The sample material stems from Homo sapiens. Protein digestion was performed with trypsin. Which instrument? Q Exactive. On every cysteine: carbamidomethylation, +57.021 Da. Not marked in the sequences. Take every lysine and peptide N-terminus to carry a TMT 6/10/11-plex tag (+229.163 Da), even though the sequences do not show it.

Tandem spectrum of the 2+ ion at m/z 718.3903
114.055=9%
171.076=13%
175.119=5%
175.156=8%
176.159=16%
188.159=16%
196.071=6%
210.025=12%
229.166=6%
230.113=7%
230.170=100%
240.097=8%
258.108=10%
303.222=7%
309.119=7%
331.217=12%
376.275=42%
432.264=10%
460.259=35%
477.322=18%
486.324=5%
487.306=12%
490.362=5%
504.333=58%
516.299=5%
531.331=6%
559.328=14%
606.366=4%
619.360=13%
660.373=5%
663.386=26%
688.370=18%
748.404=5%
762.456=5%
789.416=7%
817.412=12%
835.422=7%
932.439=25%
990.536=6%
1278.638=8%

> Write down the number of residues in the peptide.
A total of 8 residues.

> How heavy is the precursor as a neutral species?
The neutral mass is 1434.766 Da, from (m/z − 1.00728) × 2.

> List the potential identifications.
1. TEVEEN[Deamidated]QK (prob. 99%)

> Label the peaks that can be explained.
intact tag	230.17
a1	303.22
b1	331.22
y1	376.28
a2	432.26
b2	460.26
y2-H2O	486.32
y2-NH3	487.31
y2	504.33
a3	531.33
b3	559.33
y3	619.36
a4	660.37
b4	688.37
y4	748.40
a5	789.42
b5	817.41
b6	932.44